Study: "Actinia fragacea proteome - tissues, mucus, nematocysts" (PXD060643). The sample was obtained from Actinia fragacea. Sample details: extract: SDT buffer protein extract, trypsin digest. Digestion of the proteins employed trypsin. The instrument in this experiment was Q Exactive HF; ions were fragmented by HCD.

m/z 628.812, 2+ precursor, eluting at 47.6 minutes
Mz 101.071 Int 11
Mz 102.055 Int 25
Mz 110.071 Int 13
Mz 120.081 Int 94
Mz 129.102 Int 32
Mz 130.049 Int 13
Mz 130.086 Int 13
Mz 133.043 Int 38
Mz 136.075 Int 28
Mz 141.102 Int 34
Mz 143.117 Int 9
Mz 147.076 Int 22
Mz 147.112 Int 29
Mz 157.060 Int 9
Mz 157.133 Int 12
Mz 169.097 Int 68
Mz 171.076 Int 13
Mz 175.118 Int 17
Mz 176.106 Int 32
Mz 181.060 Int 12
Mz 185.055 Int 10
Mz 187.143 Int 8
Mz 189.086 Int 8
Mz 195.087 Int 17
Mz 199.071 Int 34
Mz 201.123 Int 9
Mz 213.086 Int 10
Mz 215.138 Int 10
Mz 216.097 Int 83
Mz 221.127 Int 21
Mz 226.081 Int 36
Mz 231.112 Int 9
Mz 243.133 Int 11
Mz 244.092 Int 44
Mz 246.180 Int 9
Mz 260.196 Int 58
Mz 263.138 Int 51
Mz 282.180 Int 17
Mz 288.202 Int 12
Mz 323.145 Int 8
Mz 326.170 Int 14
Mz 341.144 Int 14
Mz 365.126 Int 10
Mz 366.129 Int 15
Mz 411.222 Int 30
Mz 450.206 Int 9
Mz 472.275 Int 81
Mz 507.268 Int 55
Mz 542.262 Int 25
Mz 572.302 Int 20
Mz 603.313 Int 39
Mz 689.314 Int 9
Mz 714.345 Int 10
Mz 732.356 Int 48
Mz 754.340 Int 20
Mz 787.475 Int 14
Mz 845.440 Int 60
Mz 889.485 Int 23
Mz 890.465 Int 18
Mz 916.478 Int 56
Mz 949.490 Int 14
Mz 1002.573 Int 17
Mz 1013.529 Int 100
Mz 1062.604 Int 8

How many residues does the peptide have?
It has 11 residues.

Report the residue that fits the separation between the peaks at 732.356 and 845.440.
gap=113.084; residue=leucine or isoleucine (L/I); residue mass=113.084

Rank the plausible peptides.
NEPAIEMPDLK
Certainty: confident
Runners-up: none

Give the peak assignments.
mz,ion
1013.53,y9
216.10,a2
472.28,y4
169.10,PA internal
845.44,y7
260.20,y2
916.48,y8
507.27,y9²⁺
732.36,y6
244.09,b2
603.31,y5
226.08,b2-H2O
141.10,PA-CO internal
129.10,y1-H2O
411.22,EPAI internal
147.11,y1
542.26,PAIEM internal
102.06,imm E
282.18,PAI internal
341.14,b3
326.17,PDL internal
130.09,y1-NH3
243.13,IE internal
215.14,IE-CO internal
714.35,y6-H2O
213.09,PD internal